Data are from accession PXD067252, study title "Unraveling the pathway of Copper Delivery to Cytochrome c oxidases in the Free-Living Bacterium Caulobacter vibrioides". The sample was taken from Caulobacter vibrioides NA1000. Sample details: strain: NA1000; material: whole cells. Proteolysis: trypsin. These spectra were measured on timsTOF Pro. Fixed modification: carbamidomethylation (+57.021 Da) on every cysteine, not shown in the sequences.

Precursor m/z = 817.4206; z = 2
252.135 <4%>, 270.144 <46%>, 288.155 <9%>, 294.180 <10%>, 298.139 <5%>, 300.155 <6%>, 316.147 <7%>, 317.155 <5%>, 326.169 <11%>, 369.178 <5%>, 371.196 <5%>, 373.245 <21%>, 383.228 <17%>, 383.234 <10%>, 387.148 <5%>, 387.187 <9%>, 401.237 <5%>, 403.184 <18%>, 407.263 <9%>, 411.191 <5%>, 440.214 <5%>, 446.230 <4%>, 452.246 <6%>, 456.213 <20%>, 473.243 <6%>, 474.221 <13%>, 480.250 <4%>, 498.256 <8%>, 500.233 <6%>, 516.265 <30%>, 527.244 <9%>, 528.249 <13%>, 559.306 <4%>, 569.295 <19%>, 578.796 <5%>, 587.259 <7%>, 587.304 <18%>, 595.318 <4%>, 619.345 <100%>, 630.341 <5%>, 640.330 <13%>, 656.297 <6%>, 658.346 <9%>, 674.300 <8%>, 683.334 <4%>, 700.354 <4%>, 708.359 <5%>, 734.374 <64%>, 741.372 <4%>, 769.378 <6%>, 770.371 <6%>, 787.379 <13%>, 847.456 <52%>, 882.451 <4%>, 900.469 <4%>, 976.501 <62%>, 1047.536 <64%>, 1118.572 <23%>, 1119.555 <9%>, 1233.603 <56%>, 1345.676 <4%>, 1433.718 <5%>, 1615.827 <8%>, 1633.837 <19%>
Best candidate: LSSIDAAEIDPDLFK
Reliability: 99%
Molecular formula: C73H116N16O26; Theoretical neutral mass: 1632.8247 Da; Precursor error: +1.2 ppm; Bonds covered: 11 of 14; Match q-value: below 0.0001; Protein: tRNA 2-methylthioadenosine synthase-like protein (CCNA_03798, A0A0H3CEE4); Organism: Caulobacter vibrioides
Peak labels:
294.180: y2
407.263: y3
619.345: y5
734.374: y6
847.456: y7
976.501: y8
1047.536: y9
1118.572: y10
1233.603: y11
1433.718: y13
288.155: b3
401.237: b4
516.265: b5
587.304: b6
658.346: b7
787.379: b8
900.469: b9
708.359: y13-H2O++
270.144: b3-H2O
383.228: b4-H2O
498.256: b5-H2O
569.295: b6-H2O
640.330: b7-H2O
769.378: b8-H2O
882.451: b9-H2O
373.245: a4
559.306: a6
1633.837: precursor
300.155: int. IDA
326.169: int. IDP
387.187: int. SIDA
403.184: int. SSID
473.243: int. PDLF